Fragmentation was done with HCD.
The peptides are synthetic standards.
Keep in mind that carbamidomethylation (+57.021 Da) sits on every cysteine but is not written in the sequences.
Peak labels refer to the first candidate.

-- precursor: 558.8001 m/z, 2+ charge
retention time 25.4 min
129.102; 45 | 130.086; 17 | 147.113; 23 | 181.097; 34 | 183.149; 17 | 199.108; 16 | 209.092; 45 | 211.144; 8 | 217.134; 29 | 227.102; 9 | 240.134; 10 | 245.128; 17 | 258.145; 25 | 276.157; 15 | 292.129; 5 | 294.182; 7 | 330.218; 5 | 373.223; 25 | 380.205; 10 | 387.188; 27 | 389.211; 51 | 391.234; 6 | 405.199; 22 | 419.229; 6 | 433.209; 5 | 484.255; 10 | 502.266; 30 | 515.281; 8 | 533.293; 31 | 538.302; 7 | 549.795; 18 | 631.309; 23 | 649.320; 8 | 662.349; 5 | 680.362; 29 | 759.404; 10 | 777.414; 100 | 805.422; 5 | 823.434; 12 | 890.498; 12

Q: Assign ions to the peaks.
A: y1 +K = 147.113; y2 +E = 276.157; y3 +E = 405.199; y4 +K = 533.293; y5 +F = 680.362; y6 +P = 777.414; y6^2 = 389.211; y7 +L = 890.498; b2 +EP = 227.102; y1-18 = 129.102; y1-17 = 130.086; y2-18 = 258.145; y3-18 = 387.188; y4-18 = 515.281; y5-18 = 662.349; y6-18 = 759.404; y6-18^2 = 380.205; b2-18 = 209.092; b4-18 = 419.229; b7-18 = 823.434; a2 = 199.108; prec-18^2 = 549.795; internal-PL-28 = 183.149; internal-PL = 211.144; internal-PF-28 = 217.134; internal-PF = 245.128; internal-PFK = 373.223; internal-PFKE = 502.266; internal-PFKEE = 631.309

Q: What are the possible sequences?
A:
1) EPLPFKEEK	0.99